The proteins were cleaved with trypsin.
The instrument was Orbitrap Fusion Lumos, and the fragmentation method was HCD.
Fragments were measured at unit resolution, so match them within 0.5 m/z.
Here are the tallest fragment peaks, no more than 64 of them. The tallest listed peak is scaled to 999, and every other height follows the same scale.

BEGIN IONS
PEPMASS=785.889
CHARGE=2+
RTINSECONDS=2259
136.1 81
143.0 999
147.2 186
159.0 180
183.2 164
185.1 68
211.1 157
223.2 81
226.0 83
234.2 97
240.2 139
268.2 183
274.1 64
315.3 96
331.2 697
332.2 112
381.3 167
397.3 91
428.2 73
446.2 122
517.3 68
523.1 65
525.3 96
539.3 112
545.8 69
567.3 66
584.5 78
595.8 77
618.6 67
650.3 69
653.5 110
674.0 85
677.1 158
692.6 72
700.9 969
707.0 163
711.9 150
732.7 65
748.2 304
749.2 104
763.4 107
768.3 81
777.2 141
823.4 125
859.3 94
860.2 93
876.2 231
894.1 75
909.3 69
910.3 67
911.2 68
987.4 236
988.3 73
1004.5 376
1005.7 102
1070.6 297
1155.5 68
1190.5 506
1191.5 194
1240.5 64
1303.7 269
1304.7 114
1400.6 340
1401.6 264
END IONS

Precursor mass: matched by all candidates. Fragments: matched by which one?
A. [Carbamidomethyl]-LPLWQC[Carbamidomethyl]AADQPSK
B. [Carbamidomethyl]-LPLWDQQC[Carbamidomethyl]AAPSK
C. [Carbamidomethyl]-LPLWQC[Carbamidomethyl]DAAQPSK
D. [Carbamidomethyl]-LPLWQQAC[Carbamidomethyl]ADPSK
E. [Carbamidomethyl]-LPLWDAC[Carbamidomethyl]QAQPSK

Candidate D, [Carbamidomethyl]-LPLWQQAC[Carbamidomethyl]ADPSK. The b and y ions that match come to 14 for A, 13 for B, 14 for C, 20 for D and 13 for E.

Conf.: good
Fragment annotation:
| m/z | ion |
|---|---|
| 143.0 | a1 |
| 700.9 | y12^2 |
| 331.2 | y3 |
| 1190.5 | y10 |
| 1004.5 | y9 |
| 1400.6 | y12 |
| 748.2 | y7 |
| 1303.7 | y11 |
| 1401.6 | y12 13C |
| 987.4 | y9-NH3 |
| 876.2 | y8 |
| 1191.5 | y10 13C |
| 147.2 | y1 |
| 268.2 | b2 |
| 159.0 | Imm-W |
| 381.3 | b3 |
| 240.2 | a2 |
| 823.4 | b6 |
| 446.2 | y4 |
| 1304.7 | y11 13C |
| 539.3 | a4 |
| 749.2 | y7 13C |
| 1005.7 | y9 13C |
| 234.2 | y2 |
| 595.8 | y10^2 |
| 988.3 | y9-NH3 13C |
| 428.2 | y4-H2O |
| 517.3 | y5 |
| 567.3 | b4 |
| 1240.5 | b10 |